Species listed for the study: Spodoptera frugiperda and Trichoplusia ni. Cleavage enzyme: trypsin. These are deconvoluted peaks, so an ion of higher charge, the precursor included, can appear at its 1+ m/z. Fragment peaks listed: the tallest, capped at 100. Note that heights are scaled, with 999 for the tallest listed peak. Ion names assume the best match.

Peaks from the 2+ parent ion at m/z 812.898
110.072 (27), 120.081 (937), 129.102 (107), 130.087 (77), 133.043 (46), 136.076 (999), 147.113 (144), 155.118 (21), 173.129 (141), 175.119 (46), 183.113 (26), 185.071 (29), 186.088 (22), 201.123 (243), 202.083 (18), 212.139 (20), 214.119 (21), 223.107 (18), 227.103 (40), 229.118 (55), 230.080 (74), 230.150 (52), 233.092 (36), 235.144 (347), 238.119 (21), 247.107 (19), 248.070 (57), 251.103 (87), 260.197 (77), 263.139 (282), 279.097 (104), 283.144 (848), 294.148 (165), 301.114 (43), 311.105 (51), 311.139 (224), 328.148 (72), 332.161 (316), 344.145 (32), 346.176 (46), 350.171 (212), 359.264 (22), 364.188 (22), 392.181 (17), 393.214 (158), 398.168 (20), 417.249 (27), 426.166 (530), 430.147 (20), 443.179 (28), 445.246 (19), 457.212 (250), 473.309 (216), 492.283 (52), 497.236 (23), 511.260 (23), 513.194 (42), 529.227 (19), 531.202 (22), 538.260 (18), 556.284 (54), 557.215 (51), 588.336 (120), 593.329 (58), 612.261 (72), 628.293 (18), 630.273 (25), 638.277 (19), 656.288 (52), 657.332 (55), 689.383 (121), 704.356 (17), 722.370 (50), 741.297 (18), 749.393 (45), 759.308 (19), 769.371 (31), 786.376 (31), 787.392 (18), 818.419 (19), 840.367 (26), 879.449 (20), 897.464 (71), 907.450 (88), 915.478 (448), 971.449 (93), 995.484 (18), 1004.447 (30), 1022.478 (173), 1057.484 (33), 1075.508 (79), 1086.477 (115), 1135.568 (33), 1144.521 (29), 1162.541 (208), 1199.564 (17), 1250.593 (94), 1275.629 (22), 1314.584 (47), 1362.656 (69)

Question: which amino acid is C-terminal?
Lysine [K].

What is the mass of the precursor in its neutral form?
Take the m/z, subtract 1.00728, multiply what remains by 2, and you get 1623.781 Da.

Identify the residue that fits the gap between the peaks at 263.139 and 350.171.
The gap amounts to 87.032; the matching residue is serine (S) at residue mass 87.032.

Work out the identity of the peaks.
129.102 (y1-18), 130.087 (y1-17), 133.043 (immonium C(cam)), 136.076 (immonium Y), 147.113 (y1), 235.144 (a2), 260.197 (y2), 263.139 (b2), 328.148 (int. PET), 332.161 (b3-18), 346.176 (int. YSI-18), 350.171 (b3), 359.264 (y3), 364.188 (int. YSI), 443.179 (int. PETN[+0.9840]), 445.246 (b4-18), 473.309 (y4), 538.260 (y9(2+)), 588.336 (y5), 656.288 (int. PETN[+0.9840]NV), 689.383 (y6), 818.419 (y7), 897.464 (y8-18), 915.478 (y8), 1075.508 (y9), 1144.521 (y10-18), 1162.541 (y10), 1275.629 (y11), 1362.656 (y12)

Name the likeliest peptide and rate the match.
VYSISC[+57.0215]PETN[+0.9840]NVLK (95%)

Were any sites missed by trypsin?
No.

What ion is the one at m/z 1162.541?
That peak, m/z 1162.541, is y10: the last 10 residues (SCPETNNVLK), charge 1+.

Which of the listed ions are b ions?
b2 and b3.